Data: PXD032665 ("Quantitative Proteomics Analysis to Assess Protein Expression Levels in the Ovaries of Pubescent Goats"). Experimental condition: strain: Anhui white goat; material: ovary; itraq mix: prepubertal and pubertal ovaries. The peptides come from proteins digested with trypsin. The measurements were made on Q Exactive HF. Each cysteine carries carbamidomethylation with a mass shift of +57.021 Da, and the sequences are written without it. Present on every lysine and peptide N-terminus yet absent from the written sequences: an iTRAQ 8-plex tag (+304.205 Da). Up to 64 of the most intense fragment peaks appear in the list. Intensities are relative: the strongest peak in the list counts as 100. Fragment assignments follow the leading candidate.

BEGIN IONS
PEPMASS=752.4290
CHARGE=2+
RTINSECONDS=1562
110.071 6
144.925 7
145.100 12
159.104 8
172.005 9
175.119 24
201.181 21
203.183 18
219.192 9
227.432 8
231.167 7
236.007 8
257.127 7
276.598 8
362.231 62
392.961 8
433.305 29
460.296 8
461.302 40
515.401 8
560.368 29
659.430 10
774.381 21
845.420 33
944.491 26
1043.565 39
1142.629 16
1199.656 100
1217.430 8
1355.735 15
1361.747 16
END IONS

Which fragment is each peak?
175.119 [y1], 774.381 [y8], 845.420 [y9], 944.491 [y10], 1043.565 [y11], 1142.629 [y12], 362.231 [b1], 461.302 [b2], 560.368 [b3], 659.430 [b4], 433.305 [a2]

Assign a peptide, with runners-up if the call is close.
GVVVAGQSQAGAR
Posterior probability: 0.99

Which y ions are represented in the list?
y1, y8, y9, y10, y11 and y12.

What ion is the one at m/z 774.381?
m/z 774.381 represents y8, namely the last 8 residues (GQSQAGAR), charge 1+.

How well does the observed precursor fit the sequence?
Computed m/z 752.4309, giving -2.5 ppm error.

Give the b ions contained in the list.
b1, b2, b3 and b4.